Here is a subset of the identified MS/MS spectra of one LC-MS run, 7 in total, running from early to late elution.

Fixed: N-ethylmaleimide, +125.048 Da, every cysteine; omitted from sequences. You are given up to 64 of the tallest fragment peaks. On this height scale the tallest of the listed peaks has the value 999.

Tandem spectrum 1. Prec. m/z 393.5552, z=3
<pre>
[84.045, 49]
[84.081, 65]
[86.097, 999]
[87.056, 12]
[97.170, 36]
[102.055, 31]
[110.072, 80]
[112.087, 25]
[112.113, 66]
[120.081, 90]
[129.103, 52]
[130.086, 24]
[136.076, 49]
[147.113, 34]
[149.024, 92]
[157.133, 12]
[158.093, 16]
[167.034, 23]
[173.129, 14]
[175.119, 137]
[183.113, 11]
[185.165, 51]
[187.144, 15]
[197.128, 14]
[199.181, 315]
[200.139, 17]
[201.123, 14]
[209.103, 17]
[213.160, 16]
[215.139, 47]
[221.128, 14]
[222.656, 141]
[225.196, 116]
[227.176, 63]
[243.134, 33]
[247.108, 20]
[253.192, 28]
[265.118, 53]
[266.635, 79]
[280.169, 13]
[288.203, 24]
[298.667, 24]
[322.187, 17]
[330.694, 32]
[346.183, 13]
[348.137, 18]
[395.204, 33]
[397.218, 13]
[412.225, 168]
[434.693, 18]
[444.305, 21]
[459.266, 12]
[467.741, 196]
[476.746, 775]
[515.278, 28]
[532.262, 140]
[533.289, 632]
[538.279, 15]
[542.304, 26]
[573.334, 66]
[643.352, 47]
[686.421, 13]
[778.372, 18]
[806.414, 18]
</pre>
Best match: LLEYTDRIR
Confidence in the match: confident, 99%
Alternative assignments: none
Matched intensity: 73%; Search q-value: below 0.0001; From protein: Mushroom body defect, isoform H (mud, Q8IR55); Position in protein: 346-354
Peak identities:
<pre>
[84.045, 49] immonium E-H2O
[84.081, 65] unknown
[86.097, 999] immonium L/I
[87.056, 12] unknown
[97.170, 36] unknown
[102.055, 31] immonium E
[110.072, 80] unknown
[112.087, 25] immonium R-NH3
[112.113, 66] unknown
[120.081, 90] unknown
[129.103, 52] unknown
[130.086, 24] unknown
[136.076, 49] immonium Y
[147.113, 34] unknown
[149.024, 92] unknown
[157.133, 12] unknown
[158.093, 16] y1-NH3
[167.034, 23] unknown
[173.129, 14] unknown
[175.119, 137] y1
[183.113, 11] unknown
[185.165, 51] unknown
[187.144, 15] unknown
[197.128, 14] unknown
[199.181, 315] a2
[200.139, 17] unknown
[201.123, 14] unknown
[209.103, 17] unknown
[213.160, 16] unknown
[215.139, 47] internal-LE-CO
[221.128, 14] unknown
[222.656, 141] y3++
[225.196, 116] unknown
[227.176, 63] b2
[243.134, 33] internal-LE
[247.108, 20] internal-YT-H2O
[253.192, 28] unknown
[265.118, 53] internal-YT
[266.635, 79] unknown
[280.169, 13] y4++
[288.203, 24] y2
[298.667, 24] unknown
[322.187, 17] unknown
[330.694, 32] y5++
[346.183, 13] unknown
[348.137, 18] unknown
[395.204, 33] unknown
[397.218, 13] unknown
[412.225, 168] y6++
[434.693, 18] unknown
[444.305, 21] y3
[459.266, 12] unknown
[467.741, 196] y7-H2O++
[476.746, 775] y7++
[515.278, 28] unknown
[532.262, 140] unknown
[533.289, 632] y8++
[538.279, 15] unknown
[542.304, 26] y4-NH3
[573.334, 66] unknown
[643.352, 47] y5-NH3
[686.421, 13] unknown
[778.372, 18] unknown
[806.414, 18] y6-NH3
</pre>

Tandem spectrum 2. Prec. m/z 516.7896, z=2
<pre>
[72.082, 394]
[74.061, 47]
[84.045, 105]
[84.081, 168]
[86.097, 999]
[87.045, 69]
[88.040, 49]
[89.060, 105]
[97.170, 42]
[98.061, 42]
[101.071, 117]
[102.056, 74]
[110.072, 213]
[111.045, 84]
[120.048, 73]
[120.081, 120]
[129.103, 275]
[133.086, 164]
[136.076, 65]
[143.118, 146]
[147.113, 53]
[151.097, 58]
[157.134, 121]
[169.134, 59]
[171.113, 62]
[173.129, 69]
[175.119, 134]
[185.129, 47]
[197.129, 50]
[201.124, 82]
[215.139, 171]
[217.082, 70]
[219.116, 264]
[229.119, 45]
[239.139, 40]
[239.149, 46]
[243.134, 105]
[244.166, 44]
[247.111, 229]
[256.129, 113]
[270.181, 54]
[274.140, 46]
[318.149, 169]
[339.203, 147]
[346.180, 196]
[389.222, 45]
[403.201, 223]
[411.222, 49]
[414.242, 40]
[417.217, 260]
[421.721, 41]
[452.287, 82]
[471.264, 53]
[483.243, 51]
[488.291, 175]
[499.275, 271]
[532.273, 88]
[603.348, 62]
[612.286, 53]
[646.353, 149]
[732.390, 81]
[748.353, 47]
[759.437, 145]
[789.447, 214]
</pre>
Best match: SSVIESVVGR
Confidence in the match: fairly confident, 90%
Alternative assignments: none
Matched intensity: 27%; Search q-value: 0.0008; From protein: dynamin GTPase (Drp1, Q8IHG0); Position in protein: 39-48
Peak identities:
<pre>
[72.082, 394] immonium V
[74.061, 47] unknown
[84.045, 105] immonium E-H2O
[84.081, 168] unknown
[86.097, 999] immonium L/I
[87.045, 69] unknown
[88.040, 49] unknown
[89.060, 105] unknown
[97.170, 42] unknown
[98.061, 42] unknown
[101.071, 117] unknown
[102.056, 74] immonium E
[110.072, 213] unknown
[111.045, 84] unknown
[120.048, 73] unknown
[120.081, 120] unknown
[129.103, 275] unknown
[133.086, 164] unknown
[136.076, 65] unknown
[143.118, 146] unknown
[147.113, 53] unknown
[151.097, 58] unknown
[157.134, 121] unknown
[169.134, 59] unknown
[171.113, 62] unknown
[173.129, 69] unknown
[175.119, 134] y1
[185.129, 47] unknown
[197.129, 50] unknown
[201.124, 82] unknown
[215.139, 171] unknown
[217.082, 70] unknown
[219.116, 264] unknown
[229.119, 45] unknown
[239.139, 40] unknown
[239.149, 46] unknown
[243.134, 105] unknown
[244.166, 44] unknown
[247.111, 229] unknown
[256.129, 113] b3-H2O
[270.181, 54] unknown
[274.140, 46] b3
[318.149, 169] unknown
[339.203, 147] unknown
[346.180, 196] unknown
[389.222, 45] unknown
[403.201, 223] unknown
[411.222, 49] unknown
[414.242, 40] unknown
[417.217, 260] unknown
[421.721, 41] unknown
[452.287, 82] unknown
[471.264, 53] unknown
[483.243, 51] unknown
[488.291, 175] unknown
[499.275, 271] unknown
[532.273, 88] unknown
[603.348, 62] unknown
[612.286, 53] unknown
[646.353, 149] y6
[732.390, 81] unknown
[748.353, 47] unknown
[759.437, 145] y7
[789.447, 214] unknown
</pre>

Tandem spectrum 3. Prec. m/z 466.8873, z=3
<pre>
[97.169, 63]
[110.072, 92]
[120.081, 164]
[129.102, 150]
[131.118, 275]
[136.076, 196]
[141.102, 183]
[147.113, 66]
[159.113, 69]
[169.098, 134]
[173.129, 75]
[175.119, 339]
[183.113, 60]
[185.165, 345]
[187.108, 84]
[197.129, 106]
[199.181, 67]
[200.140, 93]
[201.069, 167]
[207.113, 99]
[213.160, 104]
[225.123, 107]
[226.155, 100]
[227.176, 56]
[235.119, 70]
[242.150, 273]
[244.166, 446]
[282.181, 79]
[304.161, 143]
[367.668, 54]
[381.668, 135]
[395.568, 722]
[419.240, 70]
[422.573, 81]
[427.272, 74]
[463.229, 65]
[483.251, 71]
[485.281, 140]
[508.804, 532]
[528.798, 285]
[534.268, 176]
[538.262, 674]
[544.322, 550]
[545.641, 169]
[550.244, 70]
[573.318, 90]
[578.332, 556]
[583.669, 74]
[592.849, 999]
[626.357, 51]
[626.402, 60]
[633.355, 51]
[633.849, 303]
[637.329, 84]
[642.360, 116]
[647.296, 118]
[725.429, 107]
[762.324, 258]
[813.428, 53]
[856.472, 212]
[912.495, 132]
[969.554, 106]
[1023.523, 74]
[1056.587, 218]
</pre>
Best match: DPHLACVAYER
Confidence in the match: confident, 99%
Alternative assignments: none
Matched intensity: 18%; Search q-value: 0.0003; From protein: Clathrin heavy chain (Chc, P29742); Position in protein: 914-924
Peak identities:
<pre>
[97.169, 63] unknown
[110.072, 92] immonium H
[120.081, 164] unknown
[129.102, 150] unknown
[131.118, 275] unknown
[136.076, 196] immonium Y
[141.102, 183] unknown
[147.113, 66] unknown
[159.113, 69] unknown
[169.098, 134] unknown
[173.129, 75] unknown
[175.119, 339] y1
[183.113, 60] unknown
[185.165, 345] unknown
[187.108, 84] unknown
[197.129, 106] unknown
[199.181, 67] unknown
[200.140, 93] unknown
[201.069, 167] unknown
[207.113, 99] unknown
[213.160, 104] unknown
[225.123, 107] unknown
[226.155, 100] unknown
[227.176, 56] unknown
[235.119, 70] unknown
[242.150, 273] unknown
[244.166, 446] unknown
[282.181, 79] unknown
[304.161, 143] y2
[367.668, 54] unknown
[381.668, 135] b6++
[395.568, 722] unknown
[419.240, 70] unknown
[422.573, 81] unknown
[427.272, 74] unknown
[463.229, 65] b4
[483.251, 71] unknown
[485.281, 140] unknown
[508.804, 532] unknown
[528.798, 285] unknown
[534.268, 176] b5
[538.262, 674] y4
[544.322, 550] unknown
[545.641, 169] unknown
[550.244, 70] unknown
[573.318, 90] unknown
[578.332, 556] unknown
[583.669, 74] unknown
[592.849, 999] unknown
[626.357, 51] unknown
[626.402, 60] unknown
[633.355, 51] unknown
[633.849, 303] unknown
[637.329, 84] y5
[642.360, 116] unknown
[647.296, 118] unknown
[725.429, 107] unknown
[762.324, 258] b6
[813.428, 53] unknown
[856.472, 212] unknown
[912.495, 132] unknown
[969.554, 106] unknown
[1023.523, 74] unknown
[1056.587, 218] unknown
</pre>
Looks chimeric with: IQVSIMVRPEPK (3+), giving y1 147.113, b2 242.150, y2 244.166, y6 725.429, y7 856.472, y8 969.554, y9 1056.587

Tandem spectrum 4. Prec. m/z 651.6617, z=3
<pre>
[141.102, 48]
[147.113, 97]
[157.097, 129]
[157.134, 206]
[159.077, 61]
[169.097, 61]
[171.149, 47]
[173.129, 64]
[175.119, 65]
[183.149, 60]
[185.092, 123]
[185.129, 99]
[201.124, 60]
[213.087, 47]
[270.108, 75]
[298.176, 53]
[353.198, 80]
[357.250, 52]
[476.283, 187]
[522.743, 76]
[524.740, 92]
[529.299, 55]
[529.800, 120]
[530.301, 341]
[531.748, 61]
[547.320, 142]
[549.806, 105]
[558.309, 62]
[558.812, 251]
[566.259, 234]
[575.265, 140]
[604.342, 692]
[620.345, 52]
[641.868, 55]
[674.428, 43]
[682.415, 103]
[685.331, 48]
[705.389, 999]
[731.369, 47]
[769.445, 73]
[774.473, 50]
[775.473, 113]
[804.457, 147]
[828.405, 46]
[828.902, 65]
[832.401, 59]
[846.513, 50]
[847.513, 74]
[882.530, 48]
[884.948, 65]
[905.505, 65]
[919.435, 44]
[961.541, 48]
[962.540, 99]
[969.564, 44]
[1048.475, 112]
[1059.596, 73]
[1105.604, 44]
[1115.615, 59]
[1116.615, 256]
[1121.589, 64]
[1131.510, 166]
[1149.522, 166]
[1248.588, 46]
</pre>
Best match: SPIYSHFSETVTGASTIR
Confidence in the match: confident, 99%
Alternative assignments: none
Matched intensity: 57%; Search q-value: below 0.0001; From protein: ABC-type glutathione-S-conjugate transporter (MRP, Q7KTC0); Position in protein: 1166-1183
Peak identities:
<pre>
[141.102, 48] unknown
[147.113, 97] unknown
[157.097, 129] a2
[157.134, 206] unknown
[159.077, 61] internal-TG
[169.097, 61] unknown
[171.149, 47] unknown
[173.129, 64] internal-TV-CO
[175.119, 65] y1
[183.149, 60] unknown
[185.092, 123] b2
[185.129, 99] unknown
[201.124, 60] internal-TV
[213.087, 47] unknown
[270.108, 75] unknown
[298.176, 53] b3
[353.198, 80] y7++
[357.250, 52] unknown
[476.283, 187] y4
[522.743, 76] unknown
[524.740, 92] b9++
[529.299, 55] unknown
[529.800, 120] unknown
[530.301, 341] unknown
[531.748, 61] unknown
[547.320, 142] y5
[549.806, 105] unknown
[558.309, 62] unknown
[558.812, 251] unknown
[566.259, 234] b10-H2O++
[575.265, 140] b10++
[604.342, 692] y6
[620.345, 52] unknown
[641.868, 55] unknown
[674.428, 43] unknown
[682.415, 103] unknown
[685.331, 48] b6
[705.389, 999] y7
[731.369, 47] unknown
[769.445, 73] unknown
[774.473, 50] unknown
[775.473, 113] unknown
[804.457, 147] y8
[828.405, 46] y15++
[828.902, 65] y15++ iso1
[832.401, 59] b7
[846.513, 50] unknown
[847.513, 74] unknown
[882.530, 48] unknown
[884.948, 65] y16++
[905.505, 65] y9
[919.435, 44] b8
[961.541, 48] unknown
[962.540, 99] unknown
[969.564, 44] unknown
[1048.475, 112] b9
[1059.596, 73] unknown
[1105.604, 44] unknown
[1115.615, 59] unknown
[1116.615, 256] unknown
[1121.589, 64] y11
[1131.510, 166] b10-H2O
[1149.522, 166] b10
[1248.588, 46] b11
</pre>

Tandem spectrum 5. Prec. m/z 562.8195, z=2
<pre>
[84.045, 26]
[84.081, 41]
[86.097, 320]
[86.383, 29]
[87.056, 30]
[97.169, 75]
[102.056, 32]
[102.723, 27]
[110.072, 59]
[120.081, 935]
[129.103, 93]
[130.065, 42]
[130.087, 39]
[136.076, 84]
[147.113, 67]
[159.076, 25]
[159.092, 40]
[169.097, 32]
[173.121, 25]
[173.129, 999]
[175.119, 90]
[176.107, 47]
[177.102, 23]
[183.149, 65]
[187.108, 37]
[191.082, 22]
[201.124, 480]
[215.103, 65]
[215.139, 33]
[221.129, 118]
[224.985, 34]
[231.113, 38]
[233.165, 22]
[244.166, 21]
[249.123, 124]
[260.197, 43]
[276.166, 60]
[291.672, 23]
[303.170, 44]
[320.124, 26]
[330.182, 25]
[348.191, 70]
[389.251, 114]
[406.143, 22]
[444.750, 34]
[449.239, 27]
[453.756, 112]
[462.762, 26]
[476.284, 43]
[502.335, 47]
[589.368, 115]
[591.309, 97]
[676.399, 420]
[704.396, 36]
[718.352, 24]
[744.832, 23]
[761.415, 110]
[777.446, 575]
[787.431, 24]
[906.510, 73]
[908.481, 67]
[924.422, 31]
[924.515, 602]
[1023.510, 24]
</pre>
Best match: SLFTSSLITR
Confidence in the match: confident, 99%
Alternative assignments: none
Matched intensity: 75%; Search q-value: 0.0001; From protein: Eukaryotic translation initiation factor 4G2, isoform A (eIF4G2, Q9VCH1); Position in protein: 1345-1354
Peak identities:
<pre>
[84.045, 26] unknown
[84.081, 41] unknown
[86.097, 320] immonium L/I
[86.383, 29] unknown
[87.056, 30] unknown
[97.169, 75] unknown
[102.056, 32] unknown
[102.723, 27] unknown
[110.072, 59] unknown
[120.081, 935] immonium F
[129.103, 93] unknown
[130.065, 42] unknown
[130.087, 39] unknown
[136.076, 84] unknown
[147.113, 67] unknown
[159.076, 25] unknown
[159.092, 40] unknown
[169.097, 32] unknown
[173.121, 25] unknown
[173.129, 999] a2
[175.119, 90] y1
[176.107, 47] unknown
[177.102, 23] unknown
[183.149, 65] unknown
[187.108, 37] unknown
[191.082, 22] unknown
[201.124, 480] b2
[215.103, 65] unknown
[215.139, 33] internal-IT
[221.129, 118] internal-FT-CO
[224.985, 34] unknown
[231.113, 38] internal-FT-H2O
[233.165, 22] unknown
[244.166, 21] unknown
[249.123, 124] internal-FT
[260.197, 43] unknown
[276.166, 60] y2
[291.672, 23] unknown
[303.170, 44] unknown
[320.124, 26] unknown
[330.182, 25] b3-H2O
[348.191, 70] b3
[389.251, 114] y3
[406.143, 22] unknown
[444.750, 34] unknown
[449.239, 27] b4
[453.756, 112] y8-H2O++
[462.762, 26] y8++
[476.284, 43] unknown
[502.335, 47] y4
[589.368, 115] y5
[591.309, 97] unknown
[676.399, 420] y6
[704.396, 36] unknown
[718.352, 24] unknown
[744.832, 23] unknown
[761.415, 110] unknown
[777.446, 575] y7
[787.431, 24] unknown
[906.510, 73] y8-H2O
[908.481, 67] unknown
[924.422, 31] unknown
[924.515, 602] y8
[1023.510, 24] unknown
</pre>
Looks chimeric with: VDFGIDLTSR (2+), giving b2 215.103, y4 476.284, y5 591.309, y6 704.396, y7 761.415, y8 908.481, y9 1023.510

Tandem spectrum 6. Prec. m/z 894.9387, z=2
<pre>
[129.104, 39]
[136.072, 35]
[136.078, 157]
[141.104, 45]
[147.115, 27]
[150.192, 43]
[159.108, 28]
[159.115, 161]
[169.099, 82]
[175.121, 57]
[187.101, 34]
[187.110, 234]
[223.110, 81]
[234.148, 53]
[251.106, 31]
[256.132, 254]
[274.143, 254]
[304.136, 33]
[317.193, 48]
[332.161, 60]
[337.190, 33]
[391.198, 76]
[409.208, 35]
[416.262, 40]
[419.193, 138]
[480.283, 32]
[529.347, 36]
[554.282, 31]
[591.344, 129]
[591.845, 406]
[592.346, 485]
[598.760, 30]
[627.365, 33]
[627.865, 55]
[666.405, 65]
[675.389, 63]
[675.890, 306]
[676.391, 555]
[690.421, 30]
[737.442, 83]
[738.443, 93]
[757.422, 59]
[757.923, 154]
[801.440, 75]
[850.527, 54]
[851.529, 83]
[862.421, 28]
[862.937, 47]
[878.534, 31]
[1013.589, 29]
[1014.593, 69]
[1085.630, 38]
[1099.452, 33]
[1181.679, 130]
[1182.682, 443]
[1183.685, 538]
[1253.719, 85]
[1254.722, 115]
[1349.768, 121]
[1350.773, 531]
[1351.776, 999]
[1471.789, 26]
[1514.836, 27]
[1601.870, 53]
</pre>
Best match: M(+15.99)GVKECYFPIFVSK
Confidence in the match: fairly confident, 90%
Alternative assignments: none
Matched intensity: 6%; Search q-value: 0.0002
Peak identities:
<pre>
[129.104, 39] y1-H2O
[136.072, 35] unknown
[136.078, 157] immonium Y
[141.104, 45] unknown
[147.115, 27] y1
[150.192, 43] unknown
[159.108, 28] unknown
[159.115, 161] unknown
[169.099, 82] unknown
[175.121, 57] unknown
[187.101, 34] unknown
[187.110, 234] unknown
[223.110, 81] unknown
[234.148, 53] y2
[251.106, 31] unknown
[256.132, 254] unknown
[274.143, 254] unknown
[304.136, 33] b3
[317.193, 48] unknown
[332.161, 60] unknown
[337.190, 33] unknown
[391.198, 76] unknown
[409.208, 35] unknown
[416.262, 40] unknown
[419.193, 138] unknown
[480.283, 32] y4
[529.347, 36] unknown
[554.282, 31] unknown
[591.344, 129] unknown
[591.845, 406] unknown
[592.346, 485] unknown
[598.760, 30] b9++
[627.365, 33] unknown
[627.865, 55] unknown
[666.405, 65] unknown
[675.389, 63] unknown
[675.890, 306] unknown
[676.391, 555] unknown
[690.421, 30] y6
[737.442, 83] unknown
[738.443, 93] unknown
[757.422, 59] unknown
[757.923, 154] unknown
[801.440, 75] unknown
[850.527, 54] unknown
[851.529, 83] unknown
[862.421, 28] unknown
[862.937, 47] parent-CH4SO++
[878.534, 31] unknown
[1013.589, 29] unknown
[1014.593, 69] unknown
[1085.630, 38] unknown
[1099.452, 33] b8
[1181.679, 130] unknown
[1182.682, 443] unknown
[1183.685, 538] unknown
[1253.719, 85] unknown
[1254.722, 115] unknown
[1349.768, 121] unknown
[1350.773, 531] unknown
[1351.776, 999] unknown
[1471.789, 26] unknown
[1514.836, 27] unknown
[1601.870, 53] unknown
</pre>
Looks chimeric with: SVSYPAPAYLAHLVAAR (2+), giving y1 175.121, b2 187.110, b3 274.143, y3 317.193, y4 416.262, y5 529.347, y6 666.405, y7 737.442, y8 850.527, y9 1013.589, y11 1181.679, y13 1349.768

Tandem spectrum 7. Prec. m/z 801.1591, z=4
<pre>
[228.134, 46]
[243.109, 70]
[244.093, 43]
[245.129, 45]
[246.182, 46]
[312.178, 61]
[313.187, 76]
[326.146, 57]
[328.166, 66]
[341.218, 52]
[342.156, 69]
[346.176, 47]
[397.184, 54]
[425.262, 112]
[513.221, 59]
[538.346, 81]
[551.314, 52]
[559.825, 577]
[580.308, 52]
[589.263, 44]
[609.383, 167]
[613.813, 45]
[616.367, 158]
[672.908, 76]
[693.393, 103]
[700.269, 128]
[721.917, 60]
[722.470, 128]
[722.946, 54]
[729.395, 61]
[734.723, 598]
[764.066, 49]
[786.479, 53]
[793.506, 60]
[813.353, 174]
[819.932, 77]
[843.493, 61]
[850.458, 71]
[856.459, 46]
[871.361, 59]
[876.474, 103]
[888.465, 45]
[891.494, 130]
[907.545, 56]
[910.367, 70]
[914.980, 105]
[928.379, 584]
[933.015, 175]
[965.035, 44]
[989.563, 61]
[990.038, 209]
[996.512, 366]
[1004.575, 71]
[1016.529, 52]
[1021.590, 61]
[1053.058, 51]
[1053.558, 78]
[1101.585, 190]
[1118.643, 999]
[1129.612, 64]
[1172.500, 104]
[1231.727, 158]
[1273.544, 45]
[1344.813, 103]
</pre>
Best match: GHFQDDIDPFTNENGAVLLPNNALAILHR
Confidence in the match: confident, 99%
Alternative assignments: none
Matched intensity: 61%; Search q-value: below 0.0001
Peak identities:
<pre>
[228.134, 46] internal-GAV
[243.109, 70] internal-NGA
[244.093, 43] internal-QD
[245.129, 45] internal-PF
[246.182, 46] unknown
[312.178, 61] y2
[313.187, 76] unknown
[326.146, 57] internal-PNN
[328.166, 66] internal-PFT-H2O
[341.218, 52] internal-GAVL
[342.156, 69] b3
[346.176, 47] internal-PFT
[397.184, 54] internal-PNNA
[425.262, 112] y3
[513.221, 59] b9++
[538.346, 81] y4
[551.314, 52] y10-NH3++
[559.825, 577] y10++
[580.308, 52] unknown
[589.263, 44] internal-PFTNE
[609.383, 167] y5
[613.813, 45] unknown
[616.367, 158] y11++
[672.908, 76] y12++
[693.393, 103] unknown
[700.269, 128] b6
[721.917, 60] unknown
[722.470, 128] y6
[722.946, 54] unknown
[729.395, 61] unknown
[734.723, 598] unknown
[764.066, 49] unknown
[786.479, 53] y15++
[793.506, 60] y7
[813.353, 174] b7
[819.932, 77] unknown
[843.493, 61] y16++
[850.458, 71] unknown
[856.459, 46] unknown
[871.361, 59] b16-NH3++
[876.474, 103] unknown
[888.465, 45] unknown
[891.494, 130] unknown
[907.545, 56] y8
[910.367, 70] b8-H2O
[914.980, 105] unknown
[928.379, 584] b8
[933.015, 175] unknown
[965.035, 44] y18++
[989.563, 61] unknown
[990.038, 209] unknown
[996.512, 366] unknown
[1004.575, 71] unknown
[1016.529, 52] unknown
[1021.590, 61] y9
[1053.058, 51] unknown
[1053.558, 78] unknown
[1101.585, 190] unknown
[1118.643, 999] y10
[1129.612, 64] unknown
[1172.500, 104] b10
[1231.727, 158] y11
[1273.544, 45] b11
[1344.813, 103] y12
</pre>

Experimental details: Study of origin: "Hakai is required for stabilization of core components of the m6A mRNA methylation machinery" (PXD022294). The sample material stems from Drosophila melanogaster. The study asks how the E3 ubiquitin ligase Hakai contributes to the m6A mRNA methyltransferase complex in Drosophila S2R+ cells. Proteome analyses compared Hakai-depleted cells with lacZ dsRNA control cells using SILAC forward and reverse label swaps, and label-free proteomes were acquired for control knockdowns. Proteins were digested with trypsin. Acquired on Q Exactive Plus with HCD.